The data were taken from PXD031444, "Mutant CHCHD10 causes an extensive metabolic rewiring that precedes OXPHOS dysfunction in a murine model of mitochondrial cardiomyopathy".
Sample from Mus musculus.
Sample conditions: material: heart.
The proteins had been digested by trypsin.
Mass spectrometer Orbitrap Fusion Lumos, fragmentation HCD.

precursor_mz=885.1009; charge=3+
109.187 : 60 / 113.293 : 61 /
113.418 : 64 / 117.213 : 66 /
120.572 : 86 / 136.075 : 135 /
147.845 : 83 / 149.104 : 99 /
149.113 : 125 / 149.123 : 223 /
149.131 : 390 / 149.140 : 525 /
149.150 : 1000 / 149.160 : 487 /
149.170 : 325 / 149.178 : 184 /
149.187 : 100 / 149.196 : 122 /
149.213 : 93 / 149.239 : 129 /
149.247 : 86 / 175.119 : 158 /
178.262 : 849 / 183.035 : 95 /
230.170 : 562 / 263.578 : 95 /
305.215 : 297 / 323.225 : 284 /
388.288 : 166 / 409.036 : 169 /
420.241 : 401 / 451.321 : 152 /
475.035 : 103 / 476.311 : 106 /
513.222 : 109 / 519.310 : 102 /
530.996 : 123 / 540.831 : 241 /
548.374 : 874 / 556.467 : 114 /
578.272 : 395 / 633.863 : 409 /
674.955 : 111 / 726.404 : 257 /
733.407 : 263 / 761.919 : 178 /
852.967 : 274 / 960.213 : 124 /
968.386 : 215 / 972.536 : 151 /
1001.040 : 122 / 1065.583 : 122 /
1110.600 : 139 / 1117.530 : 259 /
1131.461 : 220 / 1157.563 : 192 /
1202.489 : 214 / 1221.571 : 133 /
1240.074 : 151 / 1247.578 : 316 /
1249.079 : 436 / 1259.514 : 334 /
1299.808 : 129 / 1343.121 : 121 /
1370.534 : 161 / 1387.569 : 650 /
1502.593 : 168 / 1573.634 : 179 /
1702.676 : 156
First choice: [TMTpro]-DVK[TMTpro]EADQGAYTC[Carbamidomethyl]EAMNSR (99%)
PTMs: a TMTpro tag on the N-terminus, a TMTpro tag on K3 and carbamidomethylation on C12 | Theoretical neutral mass: 2652.2769 Da | Matched intensity: 33% | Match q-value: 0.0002 | Protein match: Basement membrane-specific heparan sulfate proteoglycan core protein (Hspg2, Q05793) | Residues: 468-485 | Organism: Mus musculus | Residues the ladder does not order: T11-E13, A14-S17
Interpreted peaks: 175.119 is y1, 578.272 is y5, 968.386 is y8, 1131.461 is y9, 1202.489 is y10, 1259.514 is y11, 1387.569 is y12, 1502.593 is y13, 1573.634 is y14, 1702.676 is y15, 1117.530 is y17^2, 420.241 is b1, 519.310 is b2, 476.311 is b3^2, 540.831 is b4^2, 633.863 is b6^2, 726.404 is b8^2, 761.919 is b9^2, 1370.534 is y12-NH3, 136.075 is imm(Y), 305.215 is cleaved tag